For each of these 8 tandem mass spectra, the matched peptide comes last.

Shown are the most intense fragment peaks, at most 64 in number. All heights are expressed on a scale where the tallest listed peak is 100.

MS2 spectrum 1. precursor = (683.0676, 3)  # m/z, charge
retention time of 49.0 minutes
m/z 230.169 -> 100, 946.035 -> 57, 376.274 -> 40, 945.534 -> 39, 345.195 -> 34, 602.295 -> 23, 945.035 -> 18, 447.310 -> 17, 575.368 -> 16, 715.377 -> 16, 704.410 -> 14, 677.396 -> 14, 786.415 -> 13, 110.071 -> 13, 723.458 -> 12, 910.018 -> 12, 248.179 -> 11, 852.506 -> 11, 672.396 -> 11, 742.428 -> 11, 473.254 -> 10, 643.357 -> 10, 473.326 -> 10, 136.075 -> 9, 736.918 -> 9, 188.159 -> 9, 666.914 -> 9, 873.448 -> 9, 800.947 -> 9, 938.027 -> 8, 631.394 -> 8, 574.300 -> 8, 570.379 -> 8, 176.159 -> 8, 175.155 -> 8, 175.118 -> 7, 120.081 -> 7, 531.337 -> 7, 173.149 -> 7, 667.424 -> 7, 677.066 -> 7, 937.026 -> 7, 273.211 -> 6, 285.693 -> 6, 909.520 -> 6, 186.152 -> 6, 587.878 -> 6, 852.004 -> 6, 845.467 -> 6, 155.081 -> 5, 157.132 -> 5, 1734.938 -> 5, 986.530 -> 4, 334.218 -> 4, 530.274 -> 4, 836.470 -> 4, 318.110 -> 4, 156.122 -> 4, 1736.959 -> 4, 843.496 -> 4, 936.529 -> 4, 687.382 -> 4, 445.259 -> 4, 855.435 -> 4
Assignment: (+229.16)-DQELASLK(+229.16)EQAK(+229.16)
ID confidence: secure, 99%
Mass error: -5.8 ppm
Bond coverage: 11 of 11
Order not fixed by the main ion series: none
Peak annotations: cleaved tag = 230.169, b1 = 345.195, y1 = 376.274, a2 = 445.259, y2 = 447.310, b2 = 473.254, y5++ = 531.337, a3 = 574.300, y3 = 575.368, y6++ = 587.878, b3 = 602.295, y7++ = 631.394, y8++ = 666.914, b8++ = 672.396, p-H2O+++ = 677.066, p-NH3+++ = 677.396, y4-NH3 = 687.382, y4 = 704.410, b4 = 715.377, y9++ = 723.458, b9++ = 736.918, b5 = 786.415, b10++ = 800.947, b11++ = 836.470, y11-NH3++ = 843.496, y11++ = 852.004, y11++ iso1 = 852.506, b6-H2O = 855.435, b6 = 873.448, b7 = 986.530

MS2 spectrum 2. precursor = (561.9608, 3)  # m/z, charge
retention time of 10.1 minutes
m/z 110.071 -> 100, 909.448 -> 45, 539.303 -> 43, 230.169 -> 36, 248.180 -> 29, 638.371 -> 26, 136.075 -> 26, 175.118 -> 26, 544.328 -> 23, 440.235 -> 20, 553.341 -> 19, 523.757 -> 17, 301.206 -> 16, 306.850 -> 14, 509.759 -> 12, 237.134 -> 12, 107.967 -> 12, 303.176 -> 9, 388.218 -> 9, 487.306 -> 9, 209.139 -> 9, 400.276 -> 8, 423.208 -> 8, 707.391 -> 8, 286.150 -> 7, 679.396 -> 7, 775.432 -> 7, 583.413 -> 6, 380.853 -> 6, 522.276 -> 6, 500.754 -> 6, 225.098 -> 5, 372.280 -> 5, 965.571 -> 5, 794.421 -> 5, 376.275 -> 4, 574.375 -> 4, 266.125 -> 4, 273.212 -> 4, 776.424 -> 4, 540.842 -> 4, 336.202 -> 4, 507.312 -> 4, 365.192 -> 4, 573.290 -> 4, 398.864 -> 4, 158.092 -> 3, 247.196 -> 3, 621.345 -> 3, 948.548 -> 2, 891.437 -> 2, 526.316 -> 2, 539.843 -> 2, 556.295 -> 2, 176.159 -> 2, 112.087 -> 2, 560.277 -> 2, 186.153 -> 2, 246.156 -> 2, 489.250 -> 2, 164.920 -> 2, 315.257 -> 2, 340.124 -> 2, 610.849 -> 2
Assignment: (+229.16)-AVSGYSDHVVHQR
ID confidence: secure, 99%
Mass error: -5.1 ppm
Bond coverage: 12 of 12
Order not fixed by the main ion series: none
Peak annotations: imm. H = 110.071, imm. R-NH3 = 112.087, imm. Y = 136.075, y1-NH3 = 158.092, y1 = 175.118, internal-HV-CO = 209.139, cleaved tag = 230.169, internal-HV = 237.134, internal-HQ = 266.125, a1 = 273.212, y2-NH3 = 286.150, b1 = 301.206, y2 = 303.176, internal-HVV = 336.202, internal-SDH = 340.124, internal-VHQ = 365.192, a2 = 372.280, y6++ = 388.218, b2 = 400.276, y3-NH3 = 423.208, y3 = 440.235, b3 = 487.306, y8++ = 489.250, y4-NH3 = 522.276, b8++ = 523.757, b4-H2O = 526.316, y4 = 539.303, b4 = 544.328, b9++ = 573.290, y5-NH3 = 621.345, y5 = 638.371, a5 = 679.396, b5 = 707.391, y6 = 775.432, b6 = 794.421, b7-H2O = 891.437, b7 = 909.448

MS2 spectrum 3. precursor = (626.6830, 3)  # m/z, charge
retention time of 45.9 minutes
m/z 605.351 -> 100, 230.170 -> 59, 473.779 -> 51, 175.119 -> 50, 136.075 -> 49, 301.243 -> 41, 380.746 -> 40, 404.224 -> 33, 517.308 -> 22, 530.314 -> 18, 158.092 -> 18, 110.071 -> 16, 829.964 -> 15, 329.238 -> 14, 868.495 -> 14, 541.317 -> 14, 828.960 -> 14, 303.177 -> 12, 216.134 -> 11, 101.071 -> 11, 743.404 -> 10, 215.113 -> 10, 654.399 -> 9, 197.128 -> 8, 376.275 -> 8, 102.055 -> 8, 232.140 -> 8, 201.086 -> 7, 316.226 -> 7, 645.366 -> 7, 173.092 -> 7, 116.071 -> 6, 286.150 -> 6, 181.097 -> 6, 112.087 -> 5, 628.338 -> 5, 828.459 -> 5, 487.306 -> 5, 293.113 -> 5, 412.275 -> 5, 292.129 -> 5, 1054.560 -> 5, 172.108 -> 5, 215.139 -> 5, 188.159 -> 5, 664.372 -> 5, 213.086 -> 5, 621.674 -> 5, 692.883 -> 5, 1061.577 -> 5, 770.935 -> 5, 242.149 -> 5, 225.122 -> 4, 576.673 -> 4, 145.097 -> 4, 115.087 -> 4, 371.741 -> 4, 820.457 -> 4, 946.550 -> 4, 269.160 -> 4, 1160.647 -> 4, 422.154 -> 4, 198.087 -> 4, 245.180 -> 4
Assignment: (+229.16)-VM(+15.99)EIVDADEK(+229.16)VR
ID confidence: secure, 99%
Mass error: -3.3 ppm
Bond coverage: 7 of 11
Order not fixed by the main ion series: M2-I4, A7-D8, K10-V11
Peak annotations: imm. E = 102.055, imm. R-NH3 = 112.087, y1-NH3 = 158.092, y1 = 175.119, cleaved tag = 230.170, a1 = 301.243, y3++ = 316.226, b1 = 329.238, y4-H2O++ = 371.741, y4++ = 380.746, b2-CH4SO = 412.275, y6++ = 473.779, b3-CH4SO = 541.317, p-CH4SO+++ = 605.351, b4-CH4SO = 654.399, y10-H2O++ = 692.883, b6-CH4SO = 868.495, y6 = 946.550, b8-CH4SO = 1054.560, y7 = 1061.577, y8 = 1160.647

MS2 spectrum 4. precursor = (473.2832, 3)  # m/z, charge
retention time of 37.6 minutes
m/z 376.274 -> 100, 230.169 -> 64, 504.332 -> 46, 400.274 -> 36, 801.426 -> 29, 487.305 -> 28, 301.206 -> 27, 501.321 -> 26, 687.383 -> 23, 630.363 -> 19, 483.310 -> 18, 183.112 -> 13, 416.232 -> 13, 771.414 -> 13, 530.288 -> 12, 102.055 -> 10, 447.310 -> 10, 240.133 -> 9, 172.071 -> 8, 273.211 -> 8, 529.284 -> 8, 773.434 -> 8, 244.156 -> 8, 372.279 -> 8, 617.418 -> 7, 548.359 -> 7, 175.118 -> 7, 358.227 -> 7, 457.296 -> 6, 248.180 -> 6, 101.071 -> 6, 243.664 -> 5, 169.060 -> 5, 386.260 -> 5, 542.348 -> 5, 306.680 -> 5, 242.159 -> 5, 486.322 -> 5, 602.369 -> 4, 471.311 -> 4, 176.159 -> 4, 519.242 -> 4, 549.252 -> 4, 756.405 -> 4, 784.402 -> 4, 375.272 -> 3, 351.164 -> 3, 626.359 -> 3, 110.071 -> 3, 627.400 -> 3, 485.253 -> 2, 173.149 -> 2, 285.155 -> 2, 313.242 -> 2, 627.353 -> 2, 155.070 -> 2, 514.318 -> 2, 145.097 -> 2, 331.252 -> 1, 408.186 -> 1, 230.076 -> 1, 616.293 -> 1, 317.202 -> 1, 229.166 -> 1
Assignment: (+229.16)-AVTEGNLQK(+229.16)
ID confidence: secure, 99%
Mass error: -4.5 ppm
Bond coverage: 8 of 8
Order not fixed by the main ion series: none
Peak annotations: imm. Q = 101.071, imm. E = 102.055, internal-GN = 172.071, cleaved tag = 230.169, y2-NH3++ = 244.156, a1 = 273.211, internal-GNL = 285.155, b1 = 301.206, a2 = 372.279, y1 = 376.274, b2 = 400.274, b3-H2O = 483.310, y2-H2O = 486.322, y2-NH3 = 487.305, b3 = 501.321, y2 = 504.332, a4 = 602.369, y3 = 617.418, b4 = 630.363, b5 = 687.383, a6 = 773.434, b6-NH3 = 784.402, b6 = 801.426

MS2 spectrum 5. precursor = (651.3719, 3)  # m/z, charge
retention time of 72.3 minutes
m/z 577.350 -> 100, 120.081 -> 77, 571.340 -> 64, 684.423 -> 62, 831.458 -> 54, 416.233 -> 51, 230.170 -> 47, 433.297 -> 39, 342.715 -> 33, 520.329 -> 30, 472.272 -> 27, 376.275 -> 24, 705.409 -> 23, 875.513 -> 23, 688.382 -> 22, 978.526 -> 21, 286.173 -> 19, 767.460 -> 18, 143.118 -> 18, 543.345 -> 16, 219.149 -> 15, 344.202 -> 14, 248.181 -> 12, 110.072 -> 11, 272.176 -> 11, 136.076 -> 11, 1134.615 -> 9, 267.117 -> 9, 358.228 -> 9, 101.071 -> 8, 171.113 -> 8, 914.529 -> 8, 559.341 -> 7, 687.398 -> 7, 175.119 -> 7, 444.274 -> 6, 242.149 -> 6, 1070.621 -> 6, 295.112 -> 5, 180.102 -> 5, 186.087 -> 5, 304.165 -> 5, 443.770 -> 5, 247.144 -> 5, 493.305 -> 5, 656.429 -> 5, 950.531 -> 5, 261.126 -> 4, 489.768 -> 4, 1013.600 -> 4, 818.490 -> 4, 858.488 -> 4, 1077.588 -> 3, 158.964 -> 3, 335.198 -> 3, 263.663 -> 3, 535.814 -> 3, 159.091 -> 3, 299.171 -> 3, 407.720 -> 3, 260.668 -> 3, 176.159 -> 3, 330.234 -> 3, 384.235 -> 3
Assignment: (+229.16)-QNVIM(+15.99)FVGLQGSGK(+229.16)
ID confidence: secure, 99%
Mass error: -1.4 ppm
Bond coverage: 13 of 13
Order not fixed by the main ion series: none
Peak annotations: imm. Q = 101.071, imm. F = 120.081, internal-GL-CO = 143.118, internal-GL = 171.113, internal-QG = 186.087, internal-FV-CO = 219.149, cleaved tag = 230.170, internal-LQ = 242.149, internal-FV = 247.144, y3++ = 260.668, internal-IM(+15.99) = 261.126, internal-M(+15.99)F-CO = 267.117, internal-M(+15.99)F = 295.112, internal-GLQ = 299.171, internal-FVG = 304.165, a1 = 330.234, y5-H2O++ = 344.202, b1 = 358.228, y1 = 376.275, y2 = 433.297, a2 = 444.274, b2 = 472.272, y3 = 520.329, a3 = 543.345, y4-H2O = 559.341, b3 = 571.340, y4 = 577.350, a4 = 656.429, b4 = 684.423, y5-H2O = 687.398, y5-NH3 = 688.382, y5 = 705.409, b5-CH4SO = 767.460, y6 = 818.490, b5 = 831.458, y7-NH3 = 858.488, y7 = 875.513, b6-CH4SO = 914.529, a6 = 950.531, b6 = 978.526, b7-CH4SO = 1013.600, b8-CH4SO = 1070.621, b7 = 1077.588, b8 = 1134.615

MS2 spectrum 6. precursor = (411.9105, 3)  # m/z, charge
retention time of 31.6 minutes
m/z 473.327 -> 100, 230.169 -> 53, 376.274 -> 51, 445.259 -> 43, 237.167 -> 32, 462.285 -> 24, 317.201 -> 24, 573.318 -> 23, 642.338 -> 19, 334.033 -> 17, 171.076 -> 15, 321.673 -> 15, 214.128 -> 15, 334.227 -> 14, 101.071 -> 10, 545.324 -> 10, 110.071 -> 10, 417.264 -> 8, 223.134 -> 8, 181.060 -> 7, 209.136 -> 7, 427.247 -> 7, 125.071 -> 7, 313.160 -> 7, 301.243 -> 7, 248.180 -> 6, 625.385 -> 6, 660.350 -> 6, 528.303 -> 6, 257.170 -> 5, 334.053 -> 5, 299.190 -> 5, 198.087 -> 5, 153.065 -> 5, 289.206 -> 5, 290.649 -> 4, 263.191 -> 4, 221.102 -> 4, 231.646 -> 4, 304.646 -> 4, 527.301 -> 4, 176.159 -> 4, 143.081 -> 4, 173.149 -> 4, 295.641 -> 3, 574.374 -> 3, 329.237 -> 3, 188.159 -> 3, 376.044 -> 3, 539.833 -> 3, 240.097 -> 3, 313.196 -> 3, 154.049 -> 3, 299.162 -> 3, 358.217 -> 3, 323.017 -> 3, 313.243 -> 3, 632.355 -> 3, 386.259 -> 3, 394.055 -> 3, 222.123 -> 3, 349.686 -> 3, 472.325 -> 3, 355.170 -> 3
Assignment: (+229.16)-SQQSTPK(+229.16)
ID confidence: secure, 99%
Mass error: -2.7 ppm
Bond coverage: 6 of 6
Order not fixed by the main ion series: none
Peak annotations: imm. Q = 101.071, cleaved tag = 230.169, y2++ = 237.167, a1 = 289.206, b1 = 317.201, y1 = 376.274, a2 = 417.264, b2-H2O = 427.247, b2 = 445.259, y2 = 473.327, a3 = 545.324, b3 = 573.318, y3 = 574.374, a4 = 632.355, b4-H2O = 642.338, b4 = 660.350

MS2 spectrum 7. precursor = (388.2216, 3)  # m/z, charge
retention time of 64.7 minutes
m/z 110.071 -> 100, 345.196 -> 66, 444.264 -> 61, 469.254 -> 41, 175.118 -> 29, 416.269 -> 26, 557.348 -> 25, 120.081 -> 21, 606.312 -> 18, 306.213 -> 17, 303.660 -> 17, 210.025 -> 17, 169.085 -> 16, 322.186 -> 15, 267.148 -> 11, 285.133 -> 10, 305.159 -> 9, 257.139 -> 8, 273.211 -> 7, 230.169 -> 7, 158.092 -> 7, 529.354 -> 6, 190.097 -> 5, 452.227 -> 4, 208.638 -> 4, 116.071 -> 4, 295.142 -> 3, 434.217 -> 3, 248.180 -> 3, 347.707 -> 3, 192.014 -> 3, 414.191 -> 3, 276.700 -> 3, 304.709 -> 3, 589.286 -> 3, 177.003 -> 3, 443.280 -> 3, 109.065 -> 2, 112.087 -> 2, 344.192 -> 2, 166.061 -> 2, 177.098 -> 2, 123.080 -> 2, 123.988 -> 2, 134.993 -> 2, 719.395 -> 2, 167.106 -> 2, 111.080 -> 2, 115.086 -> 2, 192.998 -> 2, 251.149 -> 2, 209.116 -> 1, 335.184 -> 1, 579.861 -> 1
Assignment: (+229.16)-DVIHFFR
ID confidence: secure, 99%
Mass error: -5.8 ppm
Bond coverage: 6 of 6
Order not fixed by the main ion series: none
Peak annotations: imm. H = 110.071, imm. R-NH3 = 112.087, imm. F = 120.081, y1-NH3 = 158.092, y1 = 175.118, cleaved tag = 230.169, internal-IH = 251.149, internal-HF-CO = 257.139, internal-FF-CO = 267.148, internal-HF = 285.133, internal-FF = 295.142, y4++ = 303.660, y2-NH3 = 305.159, y2 = 322.186, b1 = 345.196, b4++ = 347.707, a2 = 416.269, b2 = 444.264, y3-NH3 = 452.227, y3 = 469.254, a3 = 529.354, b3 = 557.348, y4-NH3 = 589.286, y4 = 606.312, y5 = 719.395

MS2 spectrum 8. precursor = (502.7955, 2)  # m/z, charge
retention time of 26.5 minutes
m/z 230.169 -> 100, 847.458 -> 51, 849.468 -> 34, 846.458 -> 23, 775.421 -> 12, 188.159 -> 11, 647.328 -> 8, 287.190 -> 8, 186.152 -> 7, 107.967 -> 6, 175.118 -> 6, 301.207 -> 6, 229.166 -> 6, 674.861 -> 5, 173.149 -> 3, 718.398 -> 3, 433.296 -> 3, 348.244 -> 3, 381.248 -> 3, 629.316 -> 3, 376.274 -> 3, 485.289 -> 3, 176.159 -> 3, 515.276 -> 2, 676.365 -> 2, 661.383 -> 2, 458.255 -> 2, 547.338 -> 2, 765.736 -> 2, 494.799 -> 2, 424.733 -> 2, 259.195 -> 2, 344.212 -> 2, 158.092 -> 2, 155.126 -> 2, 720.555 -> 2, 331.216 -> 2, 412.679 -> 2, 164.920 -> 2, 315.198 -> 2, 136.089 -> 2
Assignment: (+229.16)-GGGGGGGK(+229.16)
ID confidence: probable, 90%
Mass error: -5.2 ppm
Bond coverage: 6 of 7
Order not fixed by the main ion series: none
Peak annotations: cleaved tag = 230.169, a1 = 259.195, b1 = 287.190, b2 = 344.212, y1 = 376.274, y2 = 433.296, b4 = 458.255, b5 = 515.276, y4 = 547.338, b7 = 629.316, y6 = 661.383, y7 = 718.398

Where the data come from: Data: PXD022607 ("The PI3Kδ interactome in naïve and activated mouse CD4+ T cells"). The biological material was derived from Mus musculus. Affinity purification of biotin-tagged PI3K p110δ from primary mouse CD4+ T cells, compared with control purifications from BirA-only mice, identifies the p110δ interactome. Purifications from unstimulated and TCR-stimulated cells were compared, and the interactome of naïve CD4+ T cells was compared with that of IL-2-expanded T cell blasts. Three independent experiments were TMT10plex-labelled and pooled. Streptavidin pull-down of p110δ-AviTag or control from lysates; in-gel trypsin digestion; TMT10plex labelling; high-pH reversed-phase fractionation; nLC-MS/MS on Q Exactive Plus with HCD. Conditions of this sample: material: CD4+ T cell blasts; extract: streptavidin affinity purification; mixed: p110δ-AviTag vs control pull-down, unstimulated vs TCR-stimulated. The digesting enzyme was trypsin. Recorded with HCD fragmentation (instrument: Q Exactive Plus).